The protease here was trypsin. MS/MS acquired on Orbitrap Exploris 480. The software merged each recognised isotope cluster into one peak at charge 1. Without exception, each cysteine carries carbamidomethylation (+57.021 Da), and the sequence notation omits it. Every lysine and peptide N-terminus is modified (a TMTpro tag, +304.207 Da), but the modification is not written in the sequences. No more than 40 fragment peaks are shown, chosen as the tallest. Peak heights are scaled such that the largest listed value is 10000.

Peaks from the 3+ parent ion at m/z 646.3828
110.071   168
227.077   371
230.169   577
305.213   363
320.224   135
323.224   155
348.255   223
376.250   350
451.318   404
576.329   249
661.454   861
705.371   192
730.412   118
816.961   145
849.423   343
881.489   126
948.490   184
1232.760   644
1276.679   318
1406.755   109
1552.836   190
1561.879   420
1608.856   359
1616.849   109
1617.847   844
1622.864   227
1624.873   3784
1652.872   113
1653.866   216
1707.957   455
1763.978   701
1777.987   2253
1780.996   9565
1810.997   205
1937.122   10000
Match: AAEESGVATRPIK
Reliability: very likely
Other possibilities: none close
Modifications: only the fixed ones; Chemical formula: C72[13C]14H147N19[15N]4O26; Precursor error: +1.4 ppm; Intensity explained: 41%; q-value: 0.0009; Residues whose order the peaks leave open: A2-E3, S5-G6, A8-R10, P11-I12
Identified fragments: 451.318 y1; 661.454 y3; 1232.760 y9; 1561.879 y12; 376.250 b1; 576.329 b3; 705.371 b4; 849.423 b6; 948.490 b7; 1276.679 b10; 348.255 a1; 1937.122 precursor; 305.213 tag ion